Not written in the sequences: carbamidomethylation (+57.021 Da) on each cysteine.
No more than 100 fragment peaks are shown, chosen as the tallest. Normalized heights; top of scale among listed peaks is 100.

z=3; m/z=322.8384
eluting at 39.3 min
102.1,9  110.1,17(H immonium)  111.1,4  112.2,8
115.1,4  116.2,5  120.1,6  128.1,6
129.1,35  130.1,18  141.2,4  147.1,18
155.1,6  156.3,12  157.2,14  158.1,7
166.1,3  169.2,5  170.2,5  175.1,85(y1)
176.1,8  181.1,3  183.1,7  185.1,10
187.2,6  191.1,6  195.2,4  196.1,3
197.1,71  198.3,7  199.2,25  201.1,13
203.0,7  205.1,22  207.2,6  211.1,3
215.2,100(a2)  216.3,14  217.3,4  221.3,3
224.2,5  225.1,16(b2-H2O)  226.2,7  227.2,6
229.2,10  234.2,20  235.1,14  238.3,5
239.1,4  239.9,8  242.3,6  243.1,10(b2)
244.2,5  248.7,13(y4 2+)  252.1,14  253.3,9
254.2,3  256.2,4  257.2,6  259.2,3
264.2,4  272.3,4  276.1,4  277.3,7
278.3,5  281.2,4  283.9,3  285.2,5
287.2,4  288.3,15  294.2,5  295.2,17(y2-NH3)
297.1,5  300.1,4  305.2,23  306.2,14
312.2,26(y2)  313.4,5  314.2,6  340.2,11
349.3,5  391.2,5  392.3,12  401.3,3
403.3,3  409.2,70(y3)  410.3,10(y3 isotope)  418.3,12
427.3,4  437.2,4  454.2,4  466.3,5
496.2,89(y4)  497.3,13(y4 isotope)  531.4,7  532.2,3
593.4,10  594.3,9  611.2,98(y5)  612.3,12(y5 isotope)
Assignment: IEIDSPHR, 0.99
Formula: C41H67N13O14
Mass error: +0.3 ppm
Cleavages seen: 6 of 7
Residues whose order the peaks leave open: I1-E2

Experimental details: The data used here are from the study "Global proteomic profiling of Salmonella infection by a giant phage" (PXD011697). In terms of species, the sample is from Salmonella phage SPN3US. Experimental condition: material: cells; medium: M9CA medium with glucose. The protein sample was treated with trypsin for digestion. The instrument in this experiment was Orbitrap Fusion Lumos. Fragment tolerance: 0.5 m/z.